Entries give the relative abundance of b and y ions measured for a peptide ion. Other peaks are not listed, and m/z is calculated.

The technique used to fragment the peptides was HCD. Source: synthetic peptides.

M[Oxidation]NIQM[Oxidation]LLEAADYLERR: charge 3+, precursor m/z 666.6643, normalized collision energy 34
166.1137, int 19 = y2²⁺
175.1190, int 30 = y1
262.0856, int 100 = b2
331.2201, int 28 = y2
368.7086, int 58 = y5²⁺
375.1697, int 68 = b3
426.2221, int 4 = y6²⁺
460.2627, int 4 = y3
461.7407, int 5 = y7²⁺
497.2592, int 40 = y8²⁺
503.2282, int 5 = b4
561.7805, int 33 = y9²⁺
573.3467, int 2 = y4
618.3226, int 77 = y10²⁺
650.2637, int 4 = b5
674.8646, int 75 = y11²⁺
736.4100, int 51 = y5
748.3823, int 60 = y12²⁺
812.4116, int 86 = y13²⁺
851.4370, int 9 = y6
868.9536, int 33 = y14²⁺
922.4741, int 7 = y7
925.9751, int 12 = y15²⁺
993.5112, int 7 = y8
1122.5538, int 4 = y9
1235.6378, int 4 = y10

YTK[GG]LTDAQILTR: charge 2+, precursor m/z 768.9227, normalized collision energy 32
175.1190, int 8 = y1
265.1183, int 6 = b2
276.1666, int 9 = y2
389.2507, int 12 = y3
502.3347, int 7 = y4
507.2562, int 16 = b3
620.3402, int 7 = b4
630.3933, int 7 = y5
636.8671, int 15 = y10²⁺
687.3910, int 7 = y11²⁺
701.4304, int 31 = y6
721.3879, int 2 = b5
816.4574, int 26 = y7
917.5051, int 100 = y8
1030.5891, int 87 = y9
1272.7271, int 17 = y10

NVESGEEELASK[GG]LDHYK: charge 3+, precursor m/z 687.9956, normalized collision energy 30
147.1128, int 10 = y1
214.1186, int 33 = b2
310.1761, int 7 = y2
343.1612, int 9 = b3
447.2350, int 11 = y3
502.7616, int 4 = y7²⁺
538.2802, int 4 = y8²⁺
562.2620, int 7 = y4
594.8222, int 6 = y9²⁺
659.3435, int 8 = y10²⁺
675.3461, int 9 = y5
723.8648, int 9 = y11²⁺
816.8969, int 26 = y13²⁺
860.4128, int 60 = y14²⁺
917.4839, int 12 = y6
924.9341, int 100 = y15²⁺
1004.5160, int 25 = y7
1075.5531, int 32 = y8
1188.6372, int 11 = y9
1317.6797, int 5 = y10

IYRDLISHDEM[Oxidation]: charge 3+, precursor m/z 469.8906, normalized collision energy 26
166.0532, int 28 = y1
274.6450, int 8 = b4²⁺
331.1870, int 7 = b5²⁺
374.1525, int 3 = y6²⁺
387.7291, int 2 = b6²⁺
410.1228, int 3 = y3
499.7745, int 2 = b8²⁺
547.1817, int 4 = y4
548.2827, int 20 = b4
557.2880, int 26 = b9²⁺
566.2586, int 15 = y9²⁺
621.8093, int 68 = b10²⁺
634.2137, int 50 = y5
647.7902, int 100 = y10²⁺
661.3668, int 70 = b5
747.2978, int 10 = y6
774.4509, int 6 = b6
861.4828, int 4 = b7

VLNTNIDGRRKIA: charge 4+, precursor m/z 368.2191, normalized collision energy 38
203.1390, int 5 = y2
213.1598, int 17 = b2
327.2027, int 4 = b3
331.2340, int 3 = y3
350.7325, int 100 = y6²⁺
408.2459, int 30 = y7²⁺
428.2504, int 1 = b4
464.7880, int 15 = y8²⁺
487.3351, int 4 = y4
521.8094, int 11 = y9²⁺
542.2933, int 2 = b5
572.3333, int 14 = y10²⁺
629.3547, int 11 = y11²⁺

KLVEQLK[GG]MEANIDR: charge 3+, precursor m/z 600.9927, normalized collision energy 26
175.1190, int 13 = y1
242.1863, int 4 = b2
290.1459, int 9 = y2
341.2547, int 13 = b3
356.2236, int 7 = b6²⁺
403.2299, int 9 = y3
424.7002, int 7 = y7²⁺
470.2973, int 5 = b4
477.2926, int 31 = b7²⁺
517.2729, int 36 = y4
542.8128, int 11 = b8²⁺
545.7691, int 29 = y8²⁺
588.3100, int 66 = y5
598.3559, int 15 = b5
602.3112, int 8 = y9²⁺
607.3341, int 14 = b9²⁺
642.8527, int 8 = b10²⁺
711.4399, int 35 = b6
717.3526, int 71 = y6
730.8618, int 8 = y11²⁺
780.3959, int 20 = y12²⁺
836.9380, int 18 = y13²⁺
848.3931, int 100 = y7
953.5778, int 11 = b7
1090.5310, int 12 = y8

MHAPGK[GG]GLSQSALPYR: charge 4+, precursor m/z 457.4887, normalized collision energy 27
175.1190, int 10 = y1
218.1212, int 15 = y3²⁺
269.1067, int 16 = b2
274.6632, int 1 = y4²⁺
338.1823, int 6 = y2
340.1438, int 20 = b3
368.6816, int 2 = b6²⁺
435.2350, int 100 = y3
453.7343, int 4 = b8²⁺
494.2180, int 2 = b5
497.2504, int 2 = b9²⁺
548.3191, int 23 = y4
561.2797, int 7 = b10²⁺
604.7957, int 10 = b11²⁺
619.3562, int 8 = y5
640.3142, int 8 = b12²⁺
706.3882, int 7 = y6
736.3559, int 3 = b6
906.4614, int 2 = b8
993.4935, int 2 = b9

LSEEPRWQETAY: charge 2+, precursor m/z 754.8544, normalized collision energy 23
182.0812, int 45 = y1
201.1234, int 21 = b2
253.1183, int 56 = y2
330.1660, int 12 = b3
354.1660, int 22 = y3
459.2086, int 38 = b4
483.2086, int 12 = y4
513.7538, int 6 = b8²⁺
525.7538, int 3 = y8²⁺
578.2751, int 27 = b9²⁺
590.2751, int 6 = y9²⁺
611.2672, int 9 = y5
628.7990, int 92 = b10²⁺
654.7964, int 12 = y10²⁺
664.3175, int 100 = b11²⁺
698.3124, int 7 = y11²⁺
712.3624, int 6 = b6
797.3464, int 2 = y6
898.4418, int 6 = b7
953.4476, int 2 = y7
1026.5004, int 17 = b8
1050.5004, int 38 = y8
1155.5430, int 27 = b9
1179.5430, int 10 = y9
1256.5906, int 23 = b10
1308.5854, int 9 = y10
1327.6277, int 15 = b11
1395.6176, int 5 = y11

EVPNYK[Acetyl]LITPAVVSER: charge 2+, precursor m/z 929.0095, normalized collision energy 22
391.1936, int 2 = y3
490.2620, int 2 = y4
603.2773, int 2 = b5
709.4061, int 1 = y12²⁺
757.4203, int 12 = y7
773.3828, int 3 = b6
814.9540, int 100 = y14²⁺
858.4680, int 15 = y8
886.4669, int 3 = b7
971.5520, int 10 = y9
999.5510, int 5 = b8
1084.6361, int 9 = y10
1100.5986, int 3 = b9
1254.7416, int 5 = y11
1417.8049, int 1 = y12

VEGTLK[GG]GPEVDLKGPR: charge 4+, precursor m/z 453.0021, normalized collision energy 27
175.1190, int 5 = y1
229.1183, int 22 = b2
229.1477, int 4 = y4²⁺
272.1717, int 3 = y2
285.6897, int 34 = y5²⁺
329.1932, int 20 = y3
337.5258, int 4 = y9³⁺
343.2032, int 3 = y6²⁺
356.5330, int 3 = y10³⁺
387.1874, int 5 = b4
392.7374, int 7 = y7²⁺
437.2456, int 8 = y11³⁺
457.2881, int 12 = y4
474.9403, int 11 = y12³⁺
500.2715, int 5 = b5
505.7851, int 30 = y9²⁺
508.6229, int 9 = y13³⁺
527.6300, int 14 = y14³⁺
534.2958, int 100 = y10²⁺
545.6298, int 8 = b15³⁺
570.3722, int 6 = y5
570.6442, int 11 = y15³⁺
655.3647, int 28 = y11²⁺
685.3992, int 15 = y6
711.9068, int 9 = y12²⁺
784.4676, int 10 = y7
799.4308, int 3 = b7
913.5101, int 5 = y8

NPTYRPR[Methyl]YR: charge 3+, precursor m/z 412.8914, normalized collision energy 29
175.1190, int 15 = y1
212.1030, int 7 = b2
303.1795, int 37 = y4²⁺
338.1823, int 4 = y2
450.2459, int 4 = b7²⁺
462.7617, int 33 = y6²⁺
513.2856, int 63 = y7²⁺
561.8120, int 100 = y8²⁺
605.3518, int 4 = y4

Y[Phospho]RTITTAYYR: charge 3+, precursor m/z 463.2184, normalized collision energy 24
175.1190, int 6 = y1
251.1264, int 6 = y3²⁺
286.6450, int 7 = y4²⁺
337.1689, int 10 = y5²⁺
338.1823, int 29 = y2
358.1624, int 31 = b5²⁺
387.6927, int 5 = y6²⁺
400.1381, int 4 = b2
408.6862, int 3 = b6²⁺
444.2048, int 2 = b7²⁺
501.1857, int 20 = b3
501.2456, int 100 = y3
572.2827, int 80 = y4
614.2698, int 49 = b4
673.3304, int 76 = y5
715.3174, int 16 = b5
774.3781, int 29 = y6
816.3652, int 8 = b6
887.4023, int 4 = b7

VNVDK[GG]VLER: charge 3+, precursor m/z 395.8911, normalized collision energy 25
175.1190, int 15 = y1
209.1264, int 5 = y3²⁺
214.1186, int 44 = b2
258.6606, int 2 = y4²⁺
304.1616, int 37 = y2
313.1870, int 5 = b3
335.6796, int 3 = b5²⁺
379.7296, int 13 = y5²⁺
385.2138, int 1 = b6²⁺
417.2456, int 100 = y3
428.2140, int 4 = b4
437.2431, int 15 = y6²⁺
486.7773, int 39 = y7²⁺
506.2771, int 1 = b8²⁺
516.3140, int 39 = y4
543.7988, int 18 = y8²⁺
670.3519, int 6 = b5
758.4519, int 5 = y5
769.4203, int 3 = b6
873.4789, int 18 = y6

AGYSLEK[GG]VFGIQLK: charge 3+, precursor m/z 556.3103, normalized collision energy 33
129.0659, int 9 = b2
147.1128, int 22 = y1
260.1969, int 21 = y2
292.1292, int 7 = b3
353.2183, int 10 = y6²⁺
379.1612, int 7 = b4
388.2554, int 15 = y3
432.2165, int 6 = b7²⁺
492.2453, int 4 = b5
501.3395, int 10 = y4
523.8215, int 7 = y8²⁺
558.3610, int 73 = y5
588.3428, int 6 = y9²⁺
621.2878, int 7 = b6
688.4008, int 6 = y11²⁺
705.4294, int 100 = y6
798.4432, int 5 = y13²⁺
804.4978, int 33 = y7
863.4258, int 21 = b7
962.4942, int 11 = b8
1046.6357, int 9 = y8
1175.6783, int 8 = y9